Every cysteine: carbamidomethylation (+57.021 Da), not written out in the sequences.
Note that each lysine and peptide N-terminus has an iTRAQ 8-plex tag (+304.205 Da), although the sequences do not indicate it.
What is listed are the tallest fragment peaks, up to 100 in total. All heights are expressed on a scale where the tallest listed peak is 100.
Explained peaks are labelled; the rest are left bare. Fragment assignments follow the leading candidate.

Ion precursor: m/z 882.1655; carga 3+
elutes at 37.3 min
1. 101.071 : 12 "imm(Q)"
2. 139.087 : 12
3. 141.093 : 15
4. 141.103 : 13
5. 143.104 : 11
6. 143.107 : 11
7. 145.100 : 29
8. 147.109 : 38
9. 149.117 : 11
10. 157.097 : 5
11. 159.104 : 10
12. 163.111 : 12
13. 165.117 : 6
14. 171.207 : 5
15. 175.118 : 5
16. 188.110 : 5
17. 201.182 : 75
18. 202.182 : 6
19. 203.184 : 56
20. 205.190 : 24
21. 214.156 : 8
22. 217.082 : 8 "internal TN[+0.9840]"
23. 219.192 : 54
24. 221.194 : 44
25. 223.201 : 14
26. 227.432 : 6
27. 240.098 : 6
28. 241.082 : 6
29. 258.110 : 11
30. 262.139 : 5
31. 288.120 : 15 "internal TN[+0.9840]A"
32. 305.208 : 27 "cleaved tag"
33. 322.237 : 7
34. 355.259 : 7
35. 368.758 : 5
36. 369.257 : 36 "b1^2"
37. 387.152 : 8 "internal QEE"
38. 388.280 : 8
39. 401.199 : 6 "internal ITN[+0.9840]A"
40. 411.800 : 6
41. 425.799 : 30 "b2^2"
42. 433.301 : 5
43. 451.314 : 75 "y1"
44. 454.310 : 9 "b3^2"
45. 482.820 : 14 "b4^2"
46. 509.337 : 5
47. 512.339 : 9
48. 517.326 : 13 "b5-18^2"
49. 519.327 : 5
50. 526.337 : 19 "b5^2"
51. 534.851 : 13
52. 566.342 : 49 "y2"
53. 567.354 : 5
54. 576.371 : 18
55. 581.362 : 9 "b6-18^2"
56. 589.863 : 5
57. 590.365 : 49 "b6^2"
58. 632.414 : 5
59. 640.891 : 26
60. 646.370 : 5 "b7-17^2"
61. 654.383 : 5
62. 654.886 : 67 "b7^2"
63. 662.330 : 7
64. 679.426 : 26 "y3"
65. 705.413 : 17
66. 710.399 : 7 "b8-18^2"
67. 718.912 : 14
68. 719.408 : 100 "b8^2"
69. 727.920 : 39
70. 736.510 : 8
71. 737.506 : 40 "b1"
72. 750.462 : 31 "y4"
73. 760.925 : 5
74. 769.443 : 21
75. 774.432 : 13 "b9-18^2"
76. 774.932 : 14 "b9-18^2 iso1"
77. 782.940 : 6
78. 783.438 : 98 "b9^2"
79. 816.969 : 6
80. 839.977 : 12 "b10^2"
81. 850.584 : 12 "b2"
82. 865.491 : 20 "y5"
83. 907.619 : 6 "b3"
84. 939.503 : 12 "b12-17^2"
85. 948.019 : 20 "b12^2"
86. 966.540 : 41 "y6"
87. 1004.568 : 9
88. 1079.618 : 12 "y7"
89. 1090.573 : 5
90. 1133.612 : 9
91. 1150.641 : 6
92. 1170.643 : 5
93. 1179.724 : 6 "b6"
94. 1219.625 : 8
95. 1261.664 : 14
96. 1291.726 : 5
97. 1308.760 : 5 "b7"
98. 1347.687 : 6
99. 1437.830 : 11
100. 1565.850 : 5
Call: KLGGSQEEQITN[+0.9840]AIDK [99%]
Modifications: deamidation on N12
Explained intensity: 52%
Backbone bonds with an ion: 15 of 15
Observed mass: 2643.475 Da

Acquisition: Organism of origin: Capra hircus. The sample: strain: Anhui white goat; material: ovary; itraq mix: prepubertal and pubertal ovaries. enzyme=trypsin. Source instrument: Q Exactive HF.